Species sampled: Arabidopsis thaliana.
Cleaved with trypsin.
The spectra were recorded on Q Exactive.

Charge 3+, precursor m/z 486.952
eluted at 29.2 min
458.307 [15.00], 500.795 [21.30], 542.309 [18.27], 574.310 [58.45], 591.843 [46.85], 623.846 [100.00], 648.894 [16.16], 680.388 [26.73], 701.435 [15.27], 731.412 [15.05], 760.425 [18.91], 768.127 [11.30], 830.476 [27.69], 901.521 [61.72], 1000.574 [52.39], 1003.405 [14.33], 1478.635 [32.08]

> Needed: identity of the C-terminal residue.
Residue: arginine (R).

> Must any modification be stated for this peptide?
Yes, the peptide is modified: oxidation on M4.

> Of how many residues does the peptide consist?
It has 13 residues.

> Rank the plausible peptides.
* VLVM[+15.9949]VAEKDALVR (very strong, 99%)

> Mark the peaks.
* 458.307 = y4
* 701.435 = y6
* 830.476 = y7
* 901.521 = y8
* 1000.574 = y9
* 500.795 = y9++
* 574.310 = y10++
* 623.846 = y11++
* 680.388 = y12++
* 542.309 = y10-CH4SO++
* 591.843 = y11-CH4SO++

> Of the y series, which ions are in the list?
y4, y6, y7, y8, y9, y10, y11 and y12.

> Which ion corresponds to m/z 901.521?
Peak m/z 901.521 -> y8: the last 8 residues (AEKDALVR), charge 1+.

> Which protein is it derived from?
Probable carboxylesterase 12 (CXE12, Q9SMN0), residues 257 to 269 (not unique: other genes encoding it, 4).